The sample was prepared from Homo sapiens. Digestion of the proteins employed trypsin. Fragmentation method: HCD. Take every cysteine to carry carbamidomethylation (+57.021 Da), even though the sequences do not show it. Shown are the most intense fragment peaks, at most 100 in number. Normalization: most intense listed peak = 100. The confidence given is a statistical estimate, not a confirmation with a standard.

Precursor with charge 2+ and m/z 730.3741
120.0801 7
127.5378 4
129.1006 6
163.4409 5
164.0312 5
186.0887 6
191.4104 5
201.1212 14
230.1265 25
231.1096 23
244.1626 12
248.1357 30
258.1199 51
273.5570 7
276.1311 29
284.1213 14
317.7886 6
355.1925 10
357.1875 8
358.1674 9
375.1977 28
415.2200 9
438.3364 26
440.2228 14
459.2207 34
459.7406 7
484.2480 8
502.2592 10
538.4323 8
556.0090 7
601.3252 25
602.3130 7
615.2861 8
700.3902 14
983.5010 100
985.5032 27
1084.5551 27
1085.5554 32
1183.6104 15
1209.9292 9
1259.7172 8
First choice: QFVTPADVVSGNPK selected as M+1, probability 0.90
Mods: none
Elemental formula: C65H103N17O21
Measured neutral mass: 1458.734 Da (M+1 peak)
Fragment matches: Imm-F 120.08 | y1-H2O 129.10 | VT internal 201.12 | y2 244.16 | a2 248.14 | b2-H2O 258.12 | b2 276.13 | PAD internal 284.12 | b3-H2O 357.19 | b3-NH3 358.17 | b3 375.20 | y4 415.22 | b4-NH3 459.22 | y5-H2O 484.25 | y5 502.26 | y6 601.33 | y7 700.39 | y10 983.50 | y11 1084.56 | y11 iso1 1085.56 | y12 1183.61